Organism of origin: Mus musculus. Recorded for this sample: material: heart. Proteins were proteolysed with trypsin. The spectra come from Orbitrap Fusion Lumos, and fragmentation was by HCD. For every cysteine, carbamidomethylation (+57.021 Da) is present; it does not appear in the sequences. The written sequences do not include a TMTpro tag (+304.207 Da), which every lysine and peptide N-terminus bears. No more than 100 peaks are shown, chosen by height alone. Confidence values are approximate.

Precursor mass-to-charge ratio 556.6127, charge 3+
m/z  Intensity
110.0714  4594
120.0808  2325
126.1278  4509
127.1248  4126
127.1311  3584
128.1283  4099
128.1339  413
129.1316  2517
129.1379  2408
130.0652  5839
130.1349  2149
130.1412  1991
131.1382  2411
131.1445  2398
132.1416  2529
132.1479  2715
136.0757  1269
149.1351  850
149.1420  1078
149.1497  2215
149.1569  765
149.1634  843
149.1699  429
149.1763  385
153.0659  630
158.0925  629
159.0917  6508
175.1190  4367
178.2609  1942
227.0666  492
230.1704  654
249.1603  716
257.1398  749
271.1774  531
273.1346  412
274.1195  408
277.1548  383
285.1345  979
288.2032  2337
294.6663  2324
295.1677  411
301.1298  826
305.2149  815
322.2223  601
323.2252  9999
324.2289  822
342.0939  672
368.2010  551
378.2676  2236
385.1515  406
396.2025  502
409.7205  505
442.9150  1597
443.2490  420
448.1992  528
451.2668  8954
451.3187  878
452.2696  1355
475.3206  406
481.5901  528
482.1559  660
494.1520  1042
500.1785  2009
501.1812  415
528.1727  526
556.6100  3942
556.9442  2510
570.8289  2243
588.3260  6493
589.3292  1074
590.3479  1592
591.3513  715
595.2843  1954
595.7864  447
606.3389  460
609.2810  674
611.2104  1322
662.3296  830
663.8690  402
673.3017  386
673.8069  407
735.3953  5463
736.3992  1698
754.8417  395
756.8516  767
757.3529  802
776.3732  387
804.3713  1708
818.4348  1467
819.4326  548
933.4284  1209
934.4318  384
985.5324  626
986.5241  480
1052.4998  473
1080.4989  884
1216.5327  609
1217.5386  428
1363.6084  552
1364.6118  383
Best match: Q[Ammonia-loss]DDWTFHYLR (confidence 50%)
Observed mass: 1666.816 Da
Fragment matches: 175.1190 = y1, 288.2032 = y2, 451.2668 = y3, 588.3260 = y4, 294.6663 = y4^2+, 735.3953 = y5, 368.2010 = y5^2+, 933.4284 = b5, 1080.4989 = b6, 609.2810 = b7^2+, 158.0925 = y1-NH3, 271.1774 = y2-NH3, 818.4348 = y6-H2O, 409.7205 = y6-H2O^2+, 1052.4998 = a6, 556.6100 = precursor^3+, 249.1603 = int. YL-CO, 257.1398 = int. FH-CO, 273.1346 = int. HY-CO, 277.1548 = int. YL, 285.1345 = int. FH, 301.1298 = int. HY, 448.1992 = int. FHY, 110.0714 = immonium H, 120.0808 = immonium F, 136.0757 = immonium Y, 159.0917 = immonium W, 305.2149 = tag ion, 126.1278 = reporter, 127.1248 = reporter, 127.1311 = reporter, 128.1283 = reporter, 128.1339 = reporter, 129.1316 = reporter, 129.1379 = reporter, 130.1349 = reporter, 130.1412 = reporter, 131.1382 = reporter, 131.1445 = reporter, 132.1416 = reporter, 132.1479 = reporter, 295.1677 = y4^2+ M+1, 452.2696 = y3 M+1, 556.9442 = precursor^3+ M+1, 589.3292 = y4 M+1, 736.3992 = y5 M+1, 819.4326 = y6-H2O M+1, 934.4318 = b5 M+1